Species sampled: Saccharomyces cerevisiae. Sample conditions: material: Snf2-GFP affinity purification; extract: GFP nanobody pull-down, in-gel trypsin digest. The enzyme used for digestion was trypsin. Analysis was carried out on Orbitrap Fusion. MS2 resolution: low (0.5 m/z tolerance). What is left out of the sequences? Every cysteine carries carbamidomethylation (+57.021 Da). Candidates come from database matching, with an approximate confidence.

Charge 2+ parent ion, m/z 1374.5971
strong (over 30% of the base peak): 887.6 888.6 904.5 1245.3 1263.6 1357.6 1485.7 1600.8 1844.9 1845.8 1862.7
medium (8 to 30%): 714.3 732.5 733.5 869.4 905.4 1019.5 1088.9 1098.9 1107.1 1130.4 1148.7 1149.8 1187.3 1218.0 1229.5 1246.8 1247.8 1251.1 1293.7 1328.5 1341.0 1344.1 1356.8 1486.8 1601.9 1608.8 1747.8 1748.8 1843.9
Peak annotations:
  904.5 y9
  1019.5 y10
  1148.7 y11
  1263.6 y12
  1107.1 y21^2
  887.6 b7
  1485.7 b13
  1600.8 b14
  1844.9 b16
  1747.8 y17-NH3
  1843.9 y18-H2O
  732.5 y7 or b6-H2O
  888.6 b7+i
  905.4 y9+i
  1149.8 y11+i
  1486.8 b13+i
  1601.9 b14+i
  1748.8 y17-NH3+i
  1845.8 b16+i
Sequence: KYDEITHPPSTTDDEN[+0.9840]GDKNDNGGK
Estimated confidence: 70%
Competing matches: KYDEITHPPSTTDDENGDKNDN[+0.9840]GGK (prob. 15%)
Localization is not certain.
From protein: SWI/SNF complex subunit SWI3 (SWI3, P32591)
Location: 463-487
Measured neutral mass: 2747.180 Da